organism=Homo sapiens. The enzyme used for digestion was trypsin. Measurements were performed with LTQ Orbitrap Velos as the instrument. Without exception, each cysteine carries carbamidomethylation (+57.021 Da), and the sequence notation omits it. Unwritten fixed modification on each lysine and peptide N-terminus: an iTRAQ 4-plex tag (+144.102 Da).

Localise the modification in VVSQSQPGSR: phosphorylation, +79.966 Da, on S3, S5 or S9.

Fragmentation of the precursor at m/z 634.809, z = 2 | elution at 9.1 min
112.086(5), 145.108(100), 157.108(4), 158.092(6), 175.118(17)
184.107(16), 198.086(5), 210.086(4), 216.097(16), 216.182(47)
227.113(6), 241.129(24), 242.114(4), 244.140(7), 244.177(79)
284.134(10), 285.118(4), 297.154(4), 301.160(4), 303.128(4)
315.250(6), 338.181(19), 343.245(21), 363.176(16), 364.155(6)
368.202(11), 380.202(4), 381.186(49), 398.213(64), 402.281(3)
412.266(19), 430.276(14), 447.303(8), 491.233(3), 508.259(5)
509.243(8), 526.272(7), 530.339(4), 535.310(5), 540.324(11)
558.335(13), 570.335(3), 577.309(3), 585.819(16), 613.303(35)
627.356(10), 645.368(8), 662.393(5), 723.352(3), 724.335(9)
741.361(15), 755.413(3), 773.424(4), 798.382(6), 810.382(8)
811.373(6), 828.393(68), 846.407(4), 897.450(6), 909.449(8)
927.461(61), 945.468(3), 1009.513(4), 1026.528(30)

For b5+ at 645.368 and b6+ at 773.424, S9 gives a match and placement on S5 gives none. ion(s): b3+ at 430.276, b4+ at 558.335 and b5+ at 645.368 | fits: S9 | does not fit: S3. The site of modification is S9; the peptide is VVSQSQPGS(+79.97)R.

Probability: 99%
What each peak is: 112.086 is Imm-R-NH3; 145.108 is intact tag; 157.108 is y1-H2O+; 158.092 is y1-NH3+; 175.118 is y1+; 198.086 is int(SQ-H2O); 216.097 is int(SQ); 216.182 is a1+; 244.140 is y2-H3PO4+; 244.177 is b1+; 285.118 is int(SQS-H2O); 301.160 is y3-H3PO4+; 303.128 is int(SQS); 315.250 is a2+; 343.245 is b2+; 398.213 is y4-H3PO4+; 402.281 is a3+; 412.266 is b3-H2O+; 430.276 is b3+; 526.272 is y5-H3PO4+; 530.339 is a4+; 540.324 is b4-H2O+; 558.335 is b4+; 585.819 is prec-H3PO4++; 613.303 is y6-H3PO4+; 627.356 is b5-H2O+; 645.368 is b5+; 741.361 is y7-H3PO4+; 755.413 is b6-H2O+; 773.424 is b6+; 828.393 is y8-H3PO4+; 927.461 is y9-H3PO4+